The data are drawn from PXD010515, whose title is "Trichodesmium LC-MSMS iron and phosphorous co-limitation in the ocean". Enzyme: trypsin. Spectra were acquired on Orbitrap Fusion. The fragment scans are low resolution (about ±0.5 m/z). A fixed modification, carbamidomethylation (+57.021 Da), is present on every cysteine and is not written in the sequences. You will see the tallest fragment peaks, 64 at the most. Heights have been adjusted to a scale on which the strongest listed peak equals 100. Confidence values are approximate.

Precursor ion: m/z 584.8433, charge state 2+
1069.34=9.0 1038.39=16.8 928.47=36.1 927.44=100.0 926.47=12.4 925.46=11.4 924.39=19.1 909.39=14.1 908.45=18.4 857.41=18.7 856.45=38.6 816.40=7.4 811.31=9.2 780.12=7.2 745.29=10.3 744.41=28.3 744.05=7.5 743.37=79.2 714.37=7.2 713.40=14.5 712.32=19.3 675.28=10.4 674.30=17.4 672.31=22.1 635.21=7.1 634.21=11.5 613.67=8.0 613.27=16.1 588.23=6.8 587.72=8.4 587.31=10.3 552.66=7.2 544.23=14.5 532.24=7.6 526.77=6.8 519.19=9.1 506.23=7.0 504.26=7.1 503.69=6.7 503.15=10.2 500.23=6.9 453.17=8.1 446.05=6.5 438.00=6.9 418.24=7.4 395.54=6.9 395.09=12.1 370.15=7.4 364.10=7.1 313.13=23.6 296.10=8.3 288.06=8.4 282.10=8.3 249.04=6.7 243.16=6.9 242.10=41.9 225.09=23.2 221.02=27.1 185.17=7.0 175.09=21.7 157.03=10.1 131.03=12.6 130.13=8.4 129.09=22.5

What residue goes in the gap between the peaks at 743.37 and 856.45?
Delta = 113.08; match: leucine or isoleucine (L/I) (residue mass 113.08).

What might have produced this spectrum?
LQAIAQNIAAR (very strong)

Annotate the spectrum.
y1-18 = 157.03, y1 = 175.09, b2-17 = 225.09, b2 = 242.10, b3-17 = 296.10, b3 = 313.13, y5 = 544.23, y6 = 672.31, y7 = 743.37, y8 = 856.45, y8 isotope = 857.41, y9 = 927.44, y9 isotope = 928.47

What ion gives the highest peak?
The peak at m/z 927.44 comes from y9, that is, the last 9 residues (AIAQNIAAR), charge 1+.

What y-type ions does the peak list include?
y1, y5, y6, y7, y8 and y9.